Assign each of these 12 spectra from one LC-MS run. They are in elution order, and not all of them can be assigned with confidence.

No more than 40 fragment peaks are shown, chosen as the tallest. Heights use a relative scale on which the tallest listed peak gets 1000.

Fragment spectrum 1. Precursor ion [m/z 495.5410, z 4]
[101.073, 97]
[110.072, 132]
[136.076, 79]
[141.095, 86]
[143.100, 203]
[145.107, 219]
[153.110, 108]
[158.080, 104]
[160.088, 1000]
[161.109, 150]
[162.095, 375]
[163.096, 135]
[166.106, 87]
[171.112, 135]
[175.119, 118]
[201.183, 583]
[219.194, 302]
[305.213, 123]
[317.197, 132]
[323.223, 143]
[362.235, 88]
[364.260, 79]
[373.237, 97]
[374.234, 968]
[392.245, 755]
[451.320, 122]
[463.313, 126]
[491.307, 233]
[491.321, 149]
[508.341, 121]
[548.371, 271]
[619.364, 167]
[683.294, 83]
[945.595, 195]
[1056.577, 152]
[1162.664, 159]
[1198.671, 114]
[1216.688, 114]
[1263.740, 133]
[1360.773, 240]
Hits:
1) [iTRAQ8plex]-SVQPTSEERIPK[iTRAQ8plex]	very high, 99%
Calculated mass: 1978.1309 Da | Precursor error: +2.0 ppm | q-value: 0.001
Labelled peaks:
y(1) 451.320
y(2) 548.371
y(7) 1162.664
y(8) 1263.740
y(9) 1360.773
b(1) 392.245
b(2) 491.307
b(3) 619.364
a(2) 463.313
cleaved tag 305.213

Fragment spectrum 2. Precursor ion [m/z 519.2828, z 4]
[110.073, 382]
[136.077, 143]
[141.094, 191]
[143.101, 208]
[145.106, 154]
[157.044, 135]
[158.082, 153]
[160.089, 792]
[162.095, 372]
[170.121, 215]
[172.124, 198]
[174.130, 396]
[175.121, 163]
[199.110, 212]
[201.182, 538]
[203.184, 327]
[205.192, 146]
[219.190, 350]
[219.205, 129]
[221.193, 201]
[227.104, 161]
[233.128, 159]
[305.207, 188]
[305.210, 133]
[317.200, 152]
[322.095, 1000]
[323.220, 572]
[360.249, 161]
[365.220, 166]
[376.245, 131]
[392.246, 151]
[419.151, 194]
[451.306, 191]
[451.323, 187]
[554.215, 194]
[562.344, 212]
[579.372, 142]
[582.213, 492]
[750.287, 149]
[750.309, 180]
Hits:
1) [iTRAQ8plex]-SIK[iTRAQ8plex]ETIC[Carbamidomethyl]SQDER	low, 60%
Labelled peaks:
y(1) 175.121
b(1) 392.246
cleaved tag 305.210

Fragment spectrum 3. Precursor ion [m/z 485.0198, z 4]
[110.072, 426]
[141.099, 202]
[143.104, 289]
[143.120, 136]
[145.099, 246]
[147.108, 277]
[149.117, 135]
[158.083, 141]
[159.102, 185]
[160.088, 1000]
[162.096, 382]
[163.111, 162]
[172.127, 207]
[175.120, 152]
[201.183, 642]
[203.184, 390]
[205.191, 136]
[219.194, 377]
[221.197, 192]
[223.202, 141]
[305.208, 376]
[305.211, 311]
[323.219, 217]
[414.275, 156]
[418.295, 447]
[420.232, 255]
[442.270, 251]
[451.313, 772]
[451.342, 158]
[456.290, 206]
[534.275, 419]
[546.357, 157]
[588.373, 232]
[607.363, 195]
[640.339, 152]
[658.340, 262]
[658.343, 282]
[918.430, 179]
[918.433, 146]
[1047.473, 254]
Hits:
1) [iTRAQ8plex]-LQM[Oxidation]VEM[Oxidation]PLAHK[iTRAQ8plex]	high, 90%
Calculated mass: 1936.0735 Da | Precursor error: -12.1 ppm | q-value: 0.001
Labelled peaks:
y(1) 451.313
y(2) 588.373
b(1) 418.295
b(2) 546.357
immonium H 110.072
cleaved tag 305.211

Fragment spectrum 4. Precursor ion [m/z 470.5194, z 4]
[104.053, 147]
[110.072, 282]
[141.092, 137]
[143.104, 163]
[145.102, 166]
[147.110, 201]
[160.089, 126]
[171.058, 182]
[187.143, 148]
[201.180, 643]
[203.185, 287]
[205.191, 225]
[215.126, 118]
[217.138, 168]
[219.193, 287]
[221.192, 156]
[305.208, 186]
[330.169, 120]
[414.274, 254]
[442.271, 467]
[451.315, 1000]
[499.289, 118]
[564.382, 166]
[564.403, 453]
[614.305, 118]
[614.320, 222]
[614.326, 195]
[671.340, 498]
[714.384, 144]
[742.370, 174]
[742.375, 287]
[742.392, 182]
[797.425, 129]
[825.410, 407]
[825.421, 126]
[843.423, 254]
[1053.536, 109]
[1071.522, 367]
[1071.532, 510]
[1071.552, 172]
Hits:
1) [iTRAQ8plex]-HGDGATLDIMLK[iTRAQ8plex]	very high, 99%
Calculated mass: 1878.0494 Da | Precursor error: -0.5 ppm | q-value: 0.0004
Labelled peaks:
y(1) 451.315
y(2) 564.403
b(1) 442.271
b(2) 499.289
b(3) 614.320
b(4) 671.340
b(5) 742.375
b(6) 843.423
b(8) 1071.532
b(6)-H2O 825.421
b(8)-H2O 1053.536
a(1) 414.274
a(5) 714.384
immonium M 104.053
immonium H 110.072

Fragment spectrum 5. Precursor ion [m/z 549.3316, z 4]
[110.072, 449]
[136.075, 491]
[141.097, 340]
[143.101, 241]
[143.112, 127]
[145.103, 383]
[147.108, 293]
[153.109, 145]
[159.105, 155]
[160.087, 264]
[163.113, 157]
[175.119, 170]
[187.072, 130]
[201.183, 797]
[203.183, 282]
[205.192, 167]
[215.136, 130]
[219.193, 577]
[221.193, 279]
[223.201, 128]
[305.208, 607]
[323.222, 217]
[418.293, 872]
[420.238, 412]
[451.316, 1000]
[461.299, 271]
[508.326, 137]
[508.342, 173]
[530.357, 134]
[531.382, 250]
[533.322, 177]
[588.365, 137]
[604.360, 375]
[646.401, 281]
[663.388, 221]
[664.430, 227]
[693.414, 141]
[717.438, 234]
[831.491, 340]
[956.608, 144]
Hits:
1) [iTRAQ8plex]-LERPAIVQNITFGK[iTRAQ8plex]	low, 60%
Labelled peaks:
y(1) 451.316
y(2) 508.342
b(1) 418.293
b(9)++ 663.388

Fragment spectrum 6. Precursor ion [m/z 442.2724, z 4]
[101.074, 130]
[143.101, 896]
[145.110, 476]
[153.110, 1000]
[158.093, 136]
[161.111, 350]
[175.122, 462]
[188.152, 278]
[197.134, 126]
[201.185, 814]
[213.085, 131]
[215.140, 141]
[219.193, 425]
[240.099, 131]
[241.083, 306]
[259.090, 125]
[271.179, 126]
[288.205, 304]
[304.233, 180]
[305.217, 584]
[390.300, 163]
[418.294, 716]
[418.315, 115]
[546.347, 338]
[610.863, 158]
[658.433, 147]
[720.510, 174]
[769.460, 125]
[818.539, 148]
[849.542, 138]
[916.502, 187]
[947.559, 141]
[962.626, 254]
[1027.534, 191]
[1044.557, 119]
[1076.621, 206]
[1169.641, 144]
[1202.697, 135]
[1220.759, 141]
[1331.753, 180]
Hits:
1) [iTRAQ8plex]-IQEELEK[iTRAQ8plex]LR	very high, 99%
Calculated mass: 1765.0559 Da | Precursor error: +2.6 ppm | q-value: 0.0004
Labelled peaks:
y(1) 175.122
y(2) 288.205
y(3) 720.510
y(4) 849.542
y(5) 962.626
y(7)++ 610.863
b(1) 418.294
b(2) 546.347
y(1)-NH3 158.093
y(2)-NH3 271.179
y(7)-H2O 1202.697
y(8)-NH3 1331.753
a(1) 390.300

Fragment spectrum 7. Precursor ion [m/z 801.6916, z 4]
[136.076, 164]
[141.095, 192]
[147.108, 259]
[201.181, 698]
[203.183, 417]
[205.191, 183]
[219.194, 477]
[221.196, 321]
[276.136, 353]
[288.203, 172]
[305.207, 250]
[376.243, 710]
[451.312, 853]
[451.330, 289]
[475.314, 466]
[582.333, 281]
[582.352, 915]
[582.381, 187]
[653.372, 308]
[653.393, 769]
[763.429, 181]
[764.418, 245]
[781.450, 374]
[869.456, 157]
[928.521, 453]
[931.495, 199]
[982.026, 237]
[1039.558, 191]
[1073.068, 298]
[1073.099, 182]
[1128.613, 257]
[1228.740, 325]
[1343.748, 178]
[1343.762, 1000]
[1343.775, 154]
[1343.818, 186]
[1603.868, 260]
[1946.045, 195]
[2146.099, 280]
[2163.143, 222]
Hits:
1) [iTRAQ8plex]-AVTGYK[iTRAQ8plex]DPYSGNTISLFQAMK[iTRAQ8plex]	very high, 99%
Calculated mass: 3202.7464 Da | Precursor error: -2.9 ppm | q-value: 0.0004
Labelled peaks:
y(1) 451.312
y(2) 582.352
y(3) 653.393
y(4) 781.450
y(5) 928.521
y(7) 1128.613
b(1) 376.243
b(2) 475.314
b(6) 1228.740
b(7) 1343.775
b(9) 1603.868
b(12)++ 931.495
b(13)++ 982.026
b(15) 2163.143
y(4)-NH3 764.418
b(15)-NH3 2146.099
b(15)-H2O++ 1073.068
immonium Y 136.076

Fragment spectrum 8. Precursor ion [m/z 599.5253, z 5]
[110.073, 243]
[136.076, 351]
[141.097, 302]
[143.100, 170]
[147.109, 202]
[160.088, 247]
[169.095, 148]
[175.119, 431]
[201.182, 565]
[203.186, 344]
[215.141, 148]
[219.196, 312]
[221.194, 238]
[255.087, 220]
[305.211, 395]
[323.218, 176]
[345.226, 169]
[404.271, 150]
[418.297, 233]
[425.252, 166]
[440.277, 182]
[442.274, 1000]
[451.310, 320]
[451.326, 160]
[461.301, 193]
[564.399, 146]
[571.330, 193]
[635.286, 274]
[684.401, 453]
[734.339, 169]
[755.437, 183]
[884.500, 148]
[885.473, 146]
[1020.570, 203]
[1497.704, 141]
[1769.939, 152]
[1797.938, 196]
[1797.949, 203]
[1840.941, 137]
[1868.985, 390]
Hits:
1) [iTRAQ8plex]-RAPQGGGGEDRELGLALQEALEPAVR	high, 90%
Calculated mass: 2992.5997 Da | Precursor error: -3.2 ppm | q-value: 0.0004
Labelled peaks:
y(1) 175.119
y(3) 345.226
y(4) 442.274
y(5) 571.330
y(6) 684.401
y(7) 755.437
y(8) 884.500
b(15) 1797.949
b(16) 1868.985
y(4)-NH3 425.252
cleaved tag 305.211

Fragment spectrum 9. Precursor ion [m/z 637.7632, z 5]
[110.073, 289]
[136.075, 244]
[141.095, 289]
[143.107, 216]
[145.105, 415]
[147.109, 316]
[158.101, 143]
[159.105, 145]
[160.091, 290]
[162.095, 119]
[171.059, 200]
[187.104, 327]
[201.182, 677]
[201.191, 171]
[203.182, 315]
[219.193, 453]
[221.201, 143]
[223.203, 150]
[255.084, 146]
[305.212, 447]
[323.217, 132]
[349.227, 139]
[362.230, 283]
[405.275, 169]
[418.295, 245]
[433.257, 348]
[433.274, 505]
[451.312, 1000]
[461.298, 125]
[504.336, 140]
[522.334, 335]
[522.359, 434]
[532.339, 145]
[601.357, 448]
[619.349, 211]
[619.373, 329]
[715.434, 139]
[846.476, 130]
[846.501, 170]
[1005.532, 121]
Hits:
1) [iTRAQ8plex]-GAVSVQQELDK[iTRAQ8plex]ESGALVDEVAK[iTRAQ8plex]	high, 90%
Calculated mass: 3183.7755 Da | Precursor error: +1.3 ppm | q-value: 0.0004
Labelled peaks:
y(1) 451.312
y(2) 522.359
y(5)++ 433.257
b(1) 362.230
b(2) 433.274
b(3) 532.339
b(4) 619.373
b(6) 846.501
b(4)-H2O 601.357
a(2) 405.275
a(3) 504.336
cleaved tag 305.212

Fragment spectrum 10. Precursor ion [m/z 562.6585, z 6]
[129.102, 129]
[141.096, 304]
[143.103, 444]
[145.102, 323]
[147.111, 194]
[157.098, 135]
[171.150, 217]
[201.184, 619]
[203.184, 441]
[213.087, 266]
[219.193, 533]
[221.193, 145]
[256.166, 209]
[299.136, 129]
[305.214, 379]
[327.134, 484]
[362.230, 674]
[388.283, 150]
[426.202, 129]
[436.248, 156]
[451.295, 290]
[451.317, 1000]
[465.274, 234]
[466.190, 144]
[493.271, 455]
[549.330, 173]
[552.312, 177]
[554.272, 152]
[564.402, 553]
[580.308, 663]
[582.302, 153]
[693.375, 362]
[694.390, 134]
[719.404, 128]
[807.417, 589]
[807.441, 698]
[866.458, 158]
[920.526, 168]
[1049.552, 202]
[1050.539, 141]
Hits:
1) [iTRAQ8plex]-GMSLNLEPDNVGVVVFGNDK[iTRAQ8plex]LIK[iTRAQ8plex]	high, 90%
Calculated mass: 3369.9098 Da | Precursor error: -0.7 ppm | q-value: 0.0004
Labelled peaks:
y(1) 451.317
y(2) 564.402
b(1) 362.230
b(2) 493.271
b(3) 580.308
b(5) 807.441
b(6) 920.526
b(7) 1049.552
a(2) 465.274
a(3) 552.312
int(VGV) 256.166
cleaved tag 305.214

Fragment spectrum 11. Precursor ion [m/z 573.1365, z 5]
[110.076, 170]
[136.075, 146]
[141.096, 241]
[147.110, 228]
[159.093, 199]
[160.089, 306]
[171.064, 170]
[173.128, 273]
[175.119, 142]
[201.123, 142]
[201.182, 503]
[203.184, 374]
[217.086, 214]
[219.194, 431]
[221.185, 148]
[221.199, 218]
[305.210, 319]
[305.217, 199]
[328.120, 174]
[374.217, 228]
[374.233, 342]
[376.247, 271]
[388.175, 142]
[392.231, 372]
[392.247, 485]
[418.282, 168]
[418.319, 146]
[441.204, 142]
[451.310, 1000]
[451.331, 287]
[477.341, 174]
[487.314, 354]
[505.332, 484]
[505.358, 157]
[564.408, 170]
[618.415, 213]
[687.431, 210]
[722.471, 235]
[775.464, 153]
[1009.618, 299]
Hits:
1) [iTRAQ8plex]-SIISETSNK[iTRAQ8plex]IDTEIASLK[iTRAQ8plex]	high, 90%
Calculated mass: 2860.6525 Da | Precursor error: -2.2 ppm | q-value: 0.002
Labelled peaks:
y(1) 451.310
y(2) 564.408
y(4) 722.471
y(5)++ 418.282
b(1) 392.247
b(2) 505.332
b(3) 618.415
b(2)-H2O 487.314
b(4)-H2O 687.431
a(2) 477.341
int(NK[iTRAQ8plex]ID) 775.464

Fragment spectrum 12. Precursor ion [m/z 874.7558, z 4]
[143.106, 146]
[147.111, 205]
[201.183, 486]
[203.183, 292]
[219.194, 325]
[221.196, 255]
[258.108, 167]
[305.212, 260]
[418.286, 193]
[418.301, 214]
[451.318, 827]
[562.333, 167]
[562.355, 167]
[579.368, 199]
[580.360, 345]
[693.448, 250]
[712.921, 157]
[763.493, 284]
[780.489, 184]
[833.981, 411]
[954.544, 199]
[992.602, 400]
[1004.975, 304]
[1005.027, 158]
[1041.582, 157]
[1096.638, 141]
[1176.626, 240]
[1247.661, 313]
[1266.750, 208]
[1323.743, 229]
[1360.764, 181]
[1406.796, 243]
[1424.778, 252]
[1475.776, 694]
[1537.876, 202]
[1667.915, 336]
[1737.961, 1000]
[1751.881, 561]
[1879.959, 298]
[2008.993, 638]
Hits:
1) [iTRAQ8plex]-TK[iTRAQ8plex]EEVAGTLEAVQAIQNITQALQK[iTRAQ8plex]	high, 90%
Calculated mass: 3495.0076 Da | Precursor error: -3.9 ppm | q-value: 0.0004
Labelled peaks:
y(1) 451.318
y(2) 579.368
y(4) 763.493
y(6) 992.602
b(4) 1096.638
b(6) 1266.750
b(8)++ 712.921
b(9) 1537.876
b(10)++ 833.981
b(11) 1737.961
y(2)-NH3 562.355
b(8)-H2O 1406.796
cleaved tag 305.212

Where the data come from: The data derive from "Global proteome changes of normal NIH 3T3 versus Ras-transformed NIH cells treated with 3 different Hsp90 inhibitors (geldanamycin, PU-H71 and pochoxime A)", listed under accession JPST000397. Sample: Mus musculus. The proteins were cleaved with trypsin. Instrument of acquisition: TripleTOF 5600.